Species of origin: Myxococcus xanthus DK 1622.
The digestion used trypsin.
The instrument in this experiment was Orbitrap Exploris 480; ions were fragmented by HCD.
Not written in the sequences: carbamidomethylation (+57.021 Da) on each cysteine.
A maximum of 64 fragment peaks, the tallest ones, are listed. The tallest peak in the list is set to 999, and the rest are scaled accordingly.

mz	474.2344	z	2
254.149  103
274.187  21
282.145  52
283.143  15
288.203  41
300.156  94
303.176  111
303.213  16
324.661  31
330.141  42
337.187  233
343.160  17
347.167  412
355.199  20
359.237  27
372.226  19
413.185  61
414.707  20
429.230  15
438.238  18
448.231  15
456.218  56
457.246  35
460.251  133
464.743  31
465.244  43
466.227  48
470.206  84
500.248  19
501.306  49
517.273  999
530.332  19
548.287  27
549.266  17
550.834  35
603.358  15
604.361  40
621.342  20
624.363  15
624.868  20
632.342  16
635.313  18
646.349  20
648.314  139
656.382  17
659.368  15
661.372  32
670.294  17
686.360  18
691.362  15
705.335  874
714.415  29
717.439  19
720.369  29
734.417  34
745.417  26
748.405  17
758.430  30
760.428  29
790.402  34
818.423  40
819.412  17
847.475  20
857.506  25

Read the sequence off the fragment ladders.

The precursor has m/z 474.2344 and charge 2+, which gives a neutral mass of 946.454 Da.

For the y series, read from the C-terminus and start from water plus a proton (19.018):
y(n) 347.167: +328.149 = a gap, not read here
y(n) 460.251: +113.084 = L/I
y(n) 517.273: +57.022 = G
y(n) 648.314: +131.041 = M
y(n) 705.335: +57.021 = G
y(n) 818.423: +113.088 = L/I
Subtracting the last y ion from MH+: 129.04 = E

Reading, N- to C-terminus: ELGMGL(328.149 Da) (unresolved stretches are given as masses). L stands for leucine or isoleucine, which have the same mass.

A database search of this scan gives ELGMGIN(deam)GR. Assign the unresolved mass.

N(deam)GR accounts for the 328.149 gap (calc. 328.150).
Total: 946.454 Da calculated, 946.454 Da from the precursor.

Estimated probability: 0.85
What each peak is: 347.167 = y3, 460.251 = y4, 517.273 = y5, 648.314 = y6, 324.661 = y6^2, 705.335 = y7, 818.423 = y8, 300.156 = b3, 330.141 = y3-17, 500.248 = y5-17, 282.145 = b3-18, 413.185 = b4-18, 470.206 = b5-18, 343.160 = internal GIN(deam)G